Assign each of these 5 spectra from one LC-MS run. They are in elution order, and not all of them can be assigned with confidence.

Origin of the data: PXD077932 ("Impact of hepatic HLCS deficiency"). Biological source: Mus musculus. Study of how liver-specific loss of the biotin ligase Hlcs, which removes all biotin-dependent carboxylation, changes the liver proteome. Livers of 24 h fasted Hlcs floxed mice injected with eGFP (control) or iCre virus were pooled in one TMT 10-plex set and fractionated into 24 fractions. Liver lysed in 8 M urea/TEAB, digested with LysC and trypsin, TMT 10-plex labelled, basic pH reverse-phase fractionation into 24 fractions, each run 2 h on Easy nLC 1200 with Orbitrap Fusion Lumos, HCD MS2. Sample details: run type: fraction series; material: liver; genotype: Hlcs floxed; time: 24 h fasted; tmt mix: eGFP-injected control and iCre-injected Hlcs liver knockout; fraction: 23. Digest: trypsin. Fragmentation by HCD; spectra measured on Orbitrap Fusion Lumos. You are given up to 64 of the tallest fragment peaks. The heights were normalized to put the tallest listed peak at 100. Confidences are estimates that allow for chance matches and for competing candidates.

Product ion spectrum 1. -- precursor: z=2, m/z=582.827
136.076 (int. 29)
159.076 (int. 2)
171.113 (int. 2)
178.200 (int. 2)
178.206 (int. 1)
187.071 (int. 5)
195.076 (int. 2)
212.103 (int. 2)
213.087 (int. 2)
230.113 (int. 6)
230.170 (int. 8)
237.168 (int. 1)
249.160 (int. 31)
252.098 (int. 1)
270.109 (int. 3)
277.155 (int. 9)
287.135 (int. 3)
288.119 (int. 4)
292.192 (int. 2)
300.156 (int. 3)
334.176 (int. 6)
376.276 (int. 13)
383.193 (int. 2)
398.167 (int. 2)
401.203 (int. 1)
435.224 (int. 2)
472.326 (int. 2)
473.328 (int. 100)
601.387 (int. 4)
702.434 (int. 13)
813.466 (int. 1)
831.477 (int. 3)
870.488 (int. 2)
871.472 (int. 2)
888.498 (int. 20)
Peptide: YLGETQPK[+229.1629]
Confidence in the match: 99%
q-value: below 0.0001
Annotation:
136.076 (int. 29) imm Y
159.076 (int. 2) int GE-CO
171.113 (int. 2) int LG
178.200 (int. 2) unassigned
178.206 (int. 1) unassigned
187.071 (int. 5) int GE
195.076 (int. 2) unassigned
212.103 (int. 2) int TQ-H2O
213.087 (int. 2) unassigned
230.113 (int. 6) int TQ
230.170 (int. 8) tag ion
237.168 (int. 1) unassigned
249.160 (int. 31) a2
252.098 (int. 1) unassigned
270.109 (int. 3) int GET-H2O
277.155 (int. 9) b2
287.135 (int. 3) unassigned
288.119 (int. 4) int GET
292.192 (int. 2) unassigned
300.156 (int. 3) int LGE
334.176 (int. 6) b3
376.276 (int. 13) y1
383.193 (int. 2) unassigned
398.167 (int. 2) unassigned
401.203 (int. 1) int LGET
435.224 (int. 2) unassigned
472.326 (int. 2) unassigned
473.328 (int. 100) y2
601.387 (int. 4) y3
702.434 (int. 13) y4
813.466 (int. 1) y5-H2O
831.477 (int. 3) y5
870.488 (int. 2) y6-H2O
871.472 (int. 2) y6-NH3
888.498 (int. 20) y6

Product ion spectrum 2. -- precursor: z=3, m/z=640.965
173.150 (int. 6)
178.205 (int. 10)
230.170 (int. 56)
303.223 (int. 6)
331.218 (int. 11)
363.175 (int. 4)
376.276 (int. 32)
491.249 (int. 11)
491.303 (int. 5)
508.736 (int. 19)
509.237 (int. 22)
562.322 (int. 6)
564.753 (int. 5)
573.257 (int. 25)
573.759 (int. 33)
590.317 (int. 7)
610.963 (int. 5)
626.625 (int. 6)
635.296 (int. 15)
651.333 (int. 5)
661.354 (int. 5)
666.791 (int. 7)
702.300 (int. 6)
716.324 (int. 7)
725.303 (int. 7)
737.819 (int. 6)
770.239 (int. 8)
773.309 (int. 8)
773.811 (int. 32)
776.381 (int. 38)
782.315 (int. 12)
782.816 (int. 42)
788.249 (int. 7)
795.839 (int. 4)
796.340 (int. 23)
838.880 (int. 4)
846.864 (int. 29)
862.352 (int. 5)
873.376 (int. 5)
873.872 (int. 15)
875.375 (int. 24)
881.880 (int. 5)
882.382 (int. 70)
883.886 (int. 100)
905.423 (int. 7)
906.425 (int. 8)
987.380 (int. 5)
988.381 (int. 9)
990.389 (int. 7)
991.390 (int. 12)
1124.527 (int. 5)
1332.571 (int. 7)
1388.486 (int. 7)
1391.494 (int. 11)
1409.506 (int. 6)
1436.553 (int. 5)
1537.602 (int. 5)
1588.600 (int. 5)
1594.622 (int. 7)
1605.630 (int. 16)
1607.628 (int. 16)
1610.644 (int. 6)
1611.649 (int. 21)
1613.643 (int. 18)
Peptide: unassigned

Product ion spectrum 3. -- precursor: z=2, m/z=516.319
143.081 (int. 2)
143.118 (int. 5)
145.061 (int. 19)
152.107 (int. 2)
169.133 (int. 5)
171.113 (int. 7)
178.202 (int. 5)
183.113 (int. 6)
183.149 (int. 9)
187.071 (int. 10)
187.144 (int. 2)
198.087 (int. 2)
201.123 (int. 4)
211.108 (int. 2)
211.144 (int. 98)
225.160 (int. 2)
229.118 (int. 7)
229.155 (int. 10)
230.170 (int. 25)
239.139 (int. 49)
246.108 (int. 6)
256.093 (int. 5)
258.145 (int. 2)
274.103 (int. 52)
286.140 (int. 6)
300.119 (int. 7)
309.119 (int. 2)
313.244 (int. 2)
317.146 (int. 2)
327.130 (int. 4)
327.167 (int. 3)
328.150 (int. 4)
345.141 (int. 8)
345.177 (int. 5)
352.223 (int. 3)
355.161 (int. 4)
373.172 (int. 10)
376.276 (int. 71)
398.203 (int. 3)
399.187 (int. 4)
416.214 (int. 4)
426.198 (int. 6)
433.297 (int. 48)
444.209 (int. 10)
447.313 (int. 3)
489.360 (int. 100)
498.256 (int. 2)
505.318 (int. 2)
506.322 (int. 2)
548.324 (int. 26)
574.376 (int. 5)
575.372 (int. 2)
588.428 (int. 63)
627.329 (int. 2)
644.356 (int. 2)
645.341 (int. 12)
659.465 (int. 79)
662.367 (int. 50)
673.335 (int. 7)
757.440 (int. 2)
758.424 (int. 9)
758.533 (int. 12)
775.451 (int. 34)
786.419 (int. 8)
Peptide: SGEVAVLK[+229.1629]
Confidence in the match: 99%
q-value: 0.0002
Annotation:
143.081 (int. 2) unassigned
143.118 (int. 5) int VA-CO
145.061 (int. 19) b2
152.107 (int. 2) unassigned
169.133 (int. 5) unassigned
171.113 (int. 7) int VA
178.202 (int. 5) unassigned
183.113 (int. 6) unassigned
183.149 (int. 9) unassigned
187.071 (int. 10) int GE
187.144 (int. 2) unassigned
198.087 (int. 2) unassigned
201.123 (int. 4) int EV-CO
211.108 (int. 2) int EV-H2O
211.144 (int. 98) unassigned
225.160 (int. 2) unassigned
229.118 (int. 7) int EV
229.155 (int. 10) unassigned
230.170 (int. 25) tag ion
239.139 (int. 49) unassigned
246.108 (int. 6) a3
256.093 (int. 5) b3-H2O
258.145 (int. 2) unassigned
274.103 (int. 52) b3
286.140 (int. 6) int GEV
300.119 (int. 7) unassigned
309.119 (int. 2) unassigned
313.244 (int. 2) unassigned
317.146 (int. 2) unassigned
327.130 (int. 4) unassigned
327.167 (int. 3) unassigned
328.150 (int. 4) unassigned
345.141 (int. 8) unassigned
345.177 (int. 5) a4
352.223 (int. 3) unassigned
355.161 (int. 4) b4-H2O
373.172 (int. 10) b4
376.276 (int. 71) y1
398.203 (int. 3) unassigned
399.187 (int. 4) unassigned
416.214 (int. 4) a5
426.198 (int. 6) b5-H2O
433.297 (int. 48) unassigned
444.209 (int. 10) b5
447.313 (int. 3) unassigned
489.360 (int. 100) y2
498.256 (int. 2) unassigned
505.318 (int. 2) unassigned
506.322 (int. 2) unassigned
548.324 (int. 26) unassigned
574.376 (int. 5) unassigned
575.372 (int. 2) unassigned
588.428 (int. 63) y3
627.329 (int. 2) unassigned
644.356 (int. 2) unassigned
645.341 (int. 12) unassigned
659.465 (int. 79) y4
662.367 (int. 50) unassigned
673.335 (int. 7) unassigned
757.440 (int. 2) unassigned
758.424 (int. 9) unassigned
758.533 (int. 12) y5
775.451 (int. 34) unassigned
786.419 (int. 8) unassigned

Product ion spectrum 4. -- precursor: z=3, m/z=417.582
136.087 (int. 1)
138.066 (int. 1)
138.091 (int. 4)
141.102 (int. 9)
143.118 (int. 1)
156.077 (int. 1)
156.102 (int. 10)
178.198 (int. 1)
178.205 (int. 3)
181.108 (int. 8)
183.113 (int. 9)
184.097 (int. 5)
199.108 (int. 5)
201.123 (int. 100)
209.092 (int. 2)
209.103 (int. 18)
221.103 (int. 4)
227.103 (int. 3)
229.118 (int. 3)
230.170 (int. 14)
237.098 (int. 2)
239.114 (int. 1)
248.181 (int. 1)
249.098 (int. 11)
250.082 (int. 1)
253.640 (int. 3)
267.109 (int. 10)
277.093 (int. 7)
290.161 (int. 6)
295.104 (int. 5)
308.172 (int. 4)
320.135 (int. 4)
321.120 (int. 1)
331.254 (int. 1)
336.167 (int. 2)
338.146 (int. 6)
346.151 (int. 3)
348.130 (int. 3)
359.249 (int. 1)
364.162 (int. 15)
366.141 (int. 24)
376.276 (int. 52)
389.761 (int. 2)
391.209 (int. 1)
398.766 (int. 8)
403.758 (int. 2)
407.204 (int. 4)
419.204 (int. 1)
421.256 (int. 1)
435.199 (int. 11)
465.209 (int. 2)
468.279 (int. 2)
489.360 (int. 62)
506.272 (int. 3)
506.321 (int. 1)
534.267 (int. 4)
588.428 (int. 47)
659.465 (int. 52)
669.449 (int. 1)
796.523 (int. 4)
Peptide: DLPEHAVLK[+229.1629]
Confidence in the match: 99%
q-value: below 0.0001
Annotation:
136.087 (int. 1) unassigned
138.066 (int. 1) unassigned
138.091 (int. 4) unassigned
141.102 (int. 9) unassigned
143.118 (int. 1) unassigned
156.077 (int. 1) unassigned
156.102 (int. 10) unassigned
178.198 (int. 1) unassigned
178.205 (int. 3) unassigned
181.108 (int. 8) int HA-CO
183.113 (int. 9) unassigned
184.097 (int. 5) unassigned
199.108 (int. 5) int PE-CO
201.123 (int. 100) a2
209.092 (int. 2) int PE-H2O
209.103 (int. 18) int HA
221.103 (int. 4) unassigned
227.103 (int. 3) int PE
229.118 (int. 3) b2
230.170 (int. 14) tag ion
237.098 (int. 2) unassigned
239.114 (int. 1) int EH-CO
248.181 (int. 1) unassigned
249.098 (int. 11) int EH-H2O
250.082 (int. 1) unassigned
253.640 (int. 3) unassigned
267.109 (int. 10) int EH
277.093 (int. 7) unassigned
290.161 (int. 6) unassigned
295.104 (int. 5) unassigned
308.172 (int. 4) int HAV
320.135 (int. 4) int EHA-H2O
321.120 (int. 1) unassigned
331.254 (int. 1) unassigned
336.167 (int. 2) unassigned
338.146 (int. 6) int EHA
346.151 (int. 3) int PEH-H2O
348.130 (int. 3) unassigned
359.249 (int. 1) y1-NH3
364.162 (int. 15) int PEH
366.141 (int. 24) unassigned
376.276 (int. 52) y1
389.761 (int. 2) unassigned
391.209 (int. 1) unassigned
398.766 (int. 8) y5++
403.758 (int. 2) unassigned
407.204 (int. 4) unassigned
419.204 (int. 1) unassigned
421.256 (int. 1) int HAVL
435.199 (int. 11) int PEHA
465.209 (int. 2) unassigned
468.279 (int. 2) unassigned
489.360 (int. 62) y2
506.272 (int. 3) unassigned
506.321 (int. 1) unassigned
534.267 (int. 4) int PEHAV
588.428 (int. 47) y3
659.465 (int. 52) y4
669.449 (int. 1) unassigned
796.523 (int. 4) y5

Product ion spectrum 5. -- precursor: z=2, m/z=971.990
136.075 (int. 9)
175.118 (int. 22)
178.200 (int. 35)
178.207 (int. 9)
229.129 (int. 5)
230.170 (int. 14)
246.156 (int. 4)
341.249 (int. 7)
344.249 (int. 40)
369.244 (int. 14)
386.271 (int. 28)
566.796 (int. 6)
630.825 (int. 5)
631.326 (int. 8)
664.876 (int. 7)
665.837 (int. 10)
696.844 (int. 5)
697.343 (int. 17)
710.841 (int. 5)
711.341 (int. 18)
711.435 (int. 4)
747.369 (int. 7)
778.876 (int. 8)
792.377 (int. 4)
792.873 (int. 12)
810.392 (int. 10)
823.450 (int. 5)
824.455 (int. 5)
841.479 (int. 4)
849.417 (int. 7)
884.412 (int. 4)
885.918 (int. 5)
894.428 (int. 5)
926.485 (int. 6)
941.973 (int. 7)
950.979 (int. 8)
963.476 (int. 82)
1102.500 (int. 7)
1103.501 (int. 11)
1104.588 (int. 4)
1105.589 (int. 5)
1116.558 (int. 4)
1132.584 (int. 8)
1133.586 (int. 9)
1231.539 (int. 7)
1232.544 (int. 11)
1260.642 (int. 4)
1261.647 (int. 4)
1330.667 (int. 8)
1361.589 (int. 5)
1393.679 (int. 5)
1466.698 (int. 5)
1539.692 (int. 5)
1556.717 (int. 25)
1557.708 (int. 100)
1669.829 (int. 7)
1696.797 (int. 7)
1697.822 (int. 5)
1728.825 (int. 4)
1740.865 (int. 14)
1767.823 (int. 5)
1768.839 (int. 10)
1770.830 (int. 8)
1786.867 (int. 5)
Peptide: [+229.1629]-RPVEEYEQC[+57.0215]YLAR with an M+1 precursor
Confidence in the match: 99%
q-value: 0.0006
Annotation:
136.075 (int. 9) imm Y
175.118 (int. 22) y1
178.200 (int. 35) unassigned
178.207 (int. 9) unassigned
229.129 (int. 5) y2-NH3
230.170 (int. 14) tag ion
246.156 (int. 4) y2
341.249 (int. 7) unassigned
344.249 (int. 40) unassigned
369.244 (int. 14) unassigned
386.271 (int. 28) b1
566.796 (int. 6) b7++
630.825 (int. 5) b8++
631.326 (int. 8) b8++ M+1
664.876 (int. 7) unassigned
665.837 (int. 10) unassigned
696.844 (int. 5) unassigned
697.343 (int. 17) unassigned
710.841 (int. 5) b9++
711.341 (int. 18) b9++ M+1
711.435 (int. 4) b4
747.369 (int. 7) unassigned
778.876 (int. 8) unassigned
792.377 (int. 4) b10++
792.873 (int. 12) b10++ M+1
810.392 (int. 10) y6
823.450 (int. 5) b5-NH3
824.455 (int. 5) b5-NH3 M+1
841.479 (int. 4) unassigned
849.417 (int. 7) unassigned
884.412 (int. 4) unassigned
885.918 (int. 5) unassigned
894.428 (int. 5) unassigned
926.485 (int. 6) unassigned
941.973 (int. 7) unassigned
950.979 (int. 8) unassigned
963.476 (int. 82) unassigned
1102.500 (int. 7) y8
1103.501 (int. 11) y8 M+1
1104.588 (int. 4) a7
1105.589 (int. 5) a7 M+1
1116.558 (int. 4) unassigned
1132.584 (int. 8) b7
1133.586 (int. 9) b7 M+1
1231.539 (int. 7) y9
1232.544 (int. 11) y9 M+1
1260.642 (int. 4) b8
1261.647 (int. 4) b8 M+1
1330.667 (int. 8) unassigned
1361.589 (int. 5) unassigned
1393.679 (int. 5) unassigned
1466.698 (int. 5) unassigned
1539.692 (int. 5) y12-NH3
1556.717 (int. 25) y12
1557.708 (int. 100) y12 M+1
1669.829 (int. 7) unassigned
1696.797 (int. 7) unassigned
1697.822 (int. 5) unassigned
1728.825 (int. 4) unassigned
1740.865 (int. 14) unassigned
1767.823 (int. 5) unassigned
1768.839 (int. 10) unassigned
1770.830 (int. 8) unassigned
1786.867 (int. 5) unassigned